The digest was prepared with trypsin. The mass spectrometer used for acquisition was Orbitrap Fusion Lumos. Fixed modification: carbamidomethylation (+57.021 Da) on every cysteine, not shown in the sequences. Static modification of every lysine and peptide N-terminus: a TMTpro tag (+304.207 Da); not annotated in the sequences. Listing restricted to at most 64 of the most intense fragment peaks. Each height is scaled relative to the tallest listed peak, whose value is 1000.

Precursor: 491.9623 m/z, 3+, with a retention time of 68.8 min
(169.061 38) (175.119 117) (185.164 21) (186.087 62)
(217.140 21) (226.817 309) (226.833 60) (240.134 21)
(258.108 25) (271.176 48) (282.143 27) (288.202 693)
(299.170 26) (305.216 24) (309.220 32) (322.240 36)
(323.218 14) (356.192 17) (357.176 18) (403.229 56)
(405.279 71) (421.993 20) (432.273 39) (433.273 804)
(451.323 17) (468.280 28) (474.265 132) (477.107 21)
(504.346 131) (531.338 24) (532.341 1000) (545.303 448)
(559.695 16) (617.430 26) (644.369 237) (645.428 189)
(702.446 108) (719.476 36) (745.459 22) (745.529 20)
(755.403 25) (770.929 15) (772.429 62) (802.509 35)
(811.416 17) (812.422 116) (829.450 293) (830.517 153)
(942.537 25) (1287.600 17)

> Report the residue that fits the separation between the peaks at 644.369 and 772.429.
The two peaks differ by 128.060; this matches glutamine (Q), residue mass 128.059.

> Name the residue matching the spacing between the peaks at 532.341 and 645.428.
The spacing of 113.087 matches leucine or isoleucine (L/I), whose residue mass is 113.084.

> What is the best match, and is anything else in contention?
{"QVIGQVAADLR": "99%"}

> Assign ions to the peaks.
532.341 b(2), 433.273 b(1), 288.202 y(2), 545.303 y(5), 829.450 y(8), 644.369 y(6), 645.428 b(3), 474.265 y(4), 504.346 a(2), 175.119 y(1), 812.422 y(8)-NH3, 702.446 b(4), 405.279 a(1), 772.429 y(7), 186.087 int GQ, 403.229 y(3), 271.176 y(2)-NH3, 299.170 int IGQ, 617.430 a(3), 755.403 y(7)-NH3, 942.537 y(9), 258.108 int AAD, 305.216 whole tag, 357.176 int VAAD, 356.192 int GQVA

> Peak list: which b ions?
b1, b2, b3 and b4.